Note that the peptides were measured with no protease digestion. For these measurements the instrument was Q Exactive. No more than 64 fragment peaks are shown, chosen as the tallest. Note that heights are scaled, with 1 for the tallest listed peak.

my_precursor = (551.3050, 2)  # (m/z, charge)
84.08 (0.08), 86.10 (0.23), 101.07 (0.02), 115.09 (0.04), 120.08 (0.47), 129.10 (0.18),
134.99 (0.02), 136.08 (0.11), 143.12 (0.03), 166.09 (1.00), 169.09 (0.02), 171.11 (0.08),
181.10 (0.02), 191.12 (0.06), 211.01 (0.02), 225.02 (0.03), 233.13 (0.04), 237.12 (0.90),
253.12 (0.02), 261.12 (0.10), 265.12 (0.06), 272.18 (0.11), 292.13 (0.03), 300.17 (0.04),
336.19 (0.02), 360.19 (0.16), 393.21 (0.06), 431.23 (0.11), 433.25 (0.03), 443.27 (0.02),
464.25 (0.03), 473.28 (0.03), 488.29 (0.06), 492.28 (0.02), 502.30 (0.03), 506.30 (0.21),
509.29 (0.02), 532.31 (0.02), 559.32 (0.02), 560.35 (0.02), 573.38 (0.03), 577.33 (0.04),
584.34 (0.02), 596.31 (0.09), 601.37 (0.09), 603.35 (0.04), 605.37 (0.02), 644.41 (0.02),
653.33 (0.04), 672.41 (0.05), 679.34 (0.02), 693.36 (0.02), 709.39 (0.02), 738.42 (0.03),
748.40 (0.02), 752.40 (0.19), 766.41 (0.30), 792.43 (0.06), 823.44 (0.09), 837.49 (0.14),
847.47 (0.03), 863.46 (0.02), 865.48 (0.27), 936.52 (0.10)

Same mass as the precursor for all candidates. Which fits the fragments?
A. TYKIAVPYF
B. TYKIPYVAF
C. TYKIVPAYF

It is B, TYKIPYVAF.

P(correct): 0.99
Peak annotations:
166.09,y1
237.12,y2
120.08,immonium F
766.41,b6
865.48,b7
86.10,immonium L/I
506.30,b4
360.19,internal PYV
837.49,y7
136.08,immonium Y
431.23,internal PYVA
261.12,internal PY
936.52,b8
596.31,y5
84.08,immonium K-NH3
171.11,internal VA
265.12,b2
488.29,b4-H2O
393.21,b3
233.13,internal PY-CO
603.35,b5
502.30,internal YKIP
143.12,internal VA-CO
847.47,b7-H2O
738.42,a6
473.28,internal IPYV
433.25,b7++
748.40,b6-H2O
709.39,y6
336.19,y3